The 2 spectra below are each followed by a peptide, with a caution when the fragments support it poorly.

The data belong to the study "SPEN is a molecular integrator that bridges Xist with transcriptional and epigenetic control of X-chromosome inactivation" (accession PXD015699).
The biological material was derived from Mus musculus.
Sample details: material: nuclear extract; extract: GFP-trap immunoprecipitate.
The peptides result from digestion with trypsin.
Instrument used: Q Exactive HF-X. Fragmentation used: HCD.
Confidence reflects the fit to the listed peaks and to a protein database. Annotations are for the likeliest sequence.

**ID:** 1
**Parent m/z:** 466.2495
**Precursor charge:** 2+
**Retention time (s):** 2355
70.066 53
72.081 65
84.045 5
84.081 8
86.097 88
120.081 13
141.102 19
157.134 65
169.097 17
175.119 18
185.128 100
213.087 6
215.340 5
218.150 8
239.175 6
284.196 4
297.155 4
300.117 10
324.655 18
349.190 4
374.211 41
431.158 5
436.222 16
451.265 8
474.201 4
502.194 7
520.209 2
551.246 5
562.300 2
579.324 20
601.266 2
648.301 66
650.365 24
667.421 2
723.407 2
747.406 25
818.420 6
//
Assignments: 70.066 [Imm-P] | 72.081 [Imm-V] | 84.081 [Imm-K-NH3] | 86.097 [Imm-L/I] | 157.134 [a2] | 185.128 [b2] | 213.087 [int(PD)] | 218.150 [y2] | 284.196 [b3] | 300.117 [int(PDS)] | 324.655 [y6^2+] | 349.190 [y3] | 431.158 [int(PDSM)] | 436.222 [y4] | 502.194 [int(PDSMA)] | 551.246 [y5] | 648.301 [y6]
Peptide call: LAVPDSMAK
Confidence in the match: 75%
Observed mass: 930.484 Da

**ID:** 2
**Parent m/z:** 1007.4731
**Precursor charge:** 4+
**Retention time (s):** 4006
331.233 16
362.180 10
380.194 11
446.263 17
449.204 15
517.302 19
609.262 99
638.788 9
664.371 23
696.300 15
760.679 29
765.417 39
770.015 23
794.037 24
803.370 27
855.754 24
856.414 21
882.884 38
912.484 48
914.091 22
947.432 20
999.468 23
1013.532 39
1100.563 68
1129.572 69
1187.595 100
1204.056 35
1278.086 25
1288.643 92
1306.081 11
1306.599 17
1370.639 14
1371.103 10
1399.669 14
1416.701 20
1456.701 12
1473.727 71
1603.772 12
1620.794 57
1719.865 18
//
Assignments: no assignments
Peptide call: no reliable match
Observed mass: 4025.863 Da